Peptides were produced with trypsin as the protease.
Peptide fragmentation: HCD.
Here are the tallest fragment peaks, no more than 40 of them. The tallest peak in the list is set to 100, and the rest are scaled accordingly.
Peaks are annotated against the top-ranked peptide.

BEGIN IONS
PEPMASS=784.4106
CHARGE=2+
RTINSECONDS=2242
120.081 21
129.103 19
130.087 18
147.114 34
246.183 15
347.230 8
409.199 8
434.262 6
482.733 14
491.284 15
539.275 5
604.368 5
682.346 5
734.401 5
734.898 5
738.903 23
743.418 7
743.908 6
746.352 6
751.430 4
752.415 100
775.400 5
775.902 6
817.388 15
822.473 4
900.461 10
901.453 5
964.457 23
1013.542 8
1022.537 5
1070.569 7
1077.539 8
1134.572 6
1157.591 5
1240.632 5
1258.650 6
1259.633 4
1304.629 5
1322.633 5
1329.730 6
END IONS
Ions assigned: 147.114 y1 +K; 246.183 y2 +V; 347.230 y3 +T; 434.262 y4 +S; 491.284 y5 +G; 604.368 y6 +L; 751.430 y7 +F; 822.473 y8 +A; 746.352 b6; 817.388 b7 +A; 409.199 b7^2; 964.457 b8 +F; 482.733 b8^2; 1077.539 b9 +L; 539.275 b9^2; 1134.572 b10 +G; 1322.633 b12 +ST; 129.103 y1-H2O; 130.087 y1-NH3; 734.401 y7-NH3; 900.461 b8-CH4SO; 1013.542 b9-CH4SO; 1070.569 b10-CH4SO; 1157.591 b11-CH4SO; 1258.650 b12-CH4SO; 1304.629 b12-H2O; 752.415 prec-CH4SO^2; 775.400 prec-H2O^2; 775.902 prec-NH3^2; 120.081 immonium F
Call: M(ox)REIAEAFLGSTVK
Posterior probability: 99%
Modifications: oxidation on M1
Calculated monoisotopic mass: 1566.8076 Da
Precursor mass error: -0.6 ppm
Intensity explained: 85%
Precursor neutral mass: 1566.807 Da